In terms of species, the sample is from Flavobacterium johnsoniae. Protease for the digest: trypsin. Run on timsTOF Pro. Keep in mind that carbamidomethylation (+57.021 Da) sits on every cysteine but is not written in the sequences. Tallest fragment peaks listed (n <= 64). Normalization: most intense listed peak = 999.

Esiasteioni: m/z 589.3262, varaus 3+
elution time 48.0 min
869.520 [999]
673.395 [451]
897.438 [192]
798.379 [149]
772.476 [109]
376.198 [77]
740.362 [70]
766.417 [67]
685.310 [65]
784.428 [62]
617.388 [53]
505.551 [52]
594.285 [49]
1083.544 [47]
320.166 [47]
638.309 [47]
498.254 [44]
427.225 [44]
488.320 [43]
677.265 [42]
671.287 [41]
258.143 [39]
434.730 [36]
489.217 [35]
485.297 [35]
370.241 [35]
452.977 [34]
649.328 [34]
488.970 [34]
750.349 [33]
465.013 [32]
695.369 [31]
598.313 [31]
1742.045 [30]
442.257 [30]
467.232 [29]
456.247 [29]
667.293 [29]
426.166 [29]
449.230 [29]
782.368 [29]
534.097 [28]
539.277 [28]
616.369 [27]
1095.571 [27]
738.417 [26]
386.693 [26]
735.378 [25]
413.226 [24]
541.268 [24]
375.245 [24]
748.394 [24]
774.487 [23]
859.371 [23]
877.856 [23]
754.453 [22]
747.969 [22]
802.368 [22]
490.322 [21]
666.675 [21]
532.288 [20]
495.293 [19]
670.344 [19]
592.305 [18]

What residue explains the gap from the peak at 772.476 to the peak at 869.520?
Subtraction gives 97.044, which matches the residue mass of proline (P) (97.053).

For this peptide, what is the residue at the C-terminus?
Residue: arginine (R).

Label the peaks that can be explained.
488.320: y(4); 616.369: y(5); 673.395: y(6); 772.476: y(7); 869.520: y(8); 685.310: b(5); 798.379: b(6); 897.438: b(7); 449.230: b(7) 2+; 754.453: y(7)-H2O; 667.293: b(5)-H2O; 426.166: internal YFD; 495.293: internal PVGQL

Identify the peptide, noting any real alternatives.
MKYFDLVPVGQLVTR
Confidence: 0.99
Close rivals: none found

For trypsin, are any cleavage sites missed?
After K2; 1 in total.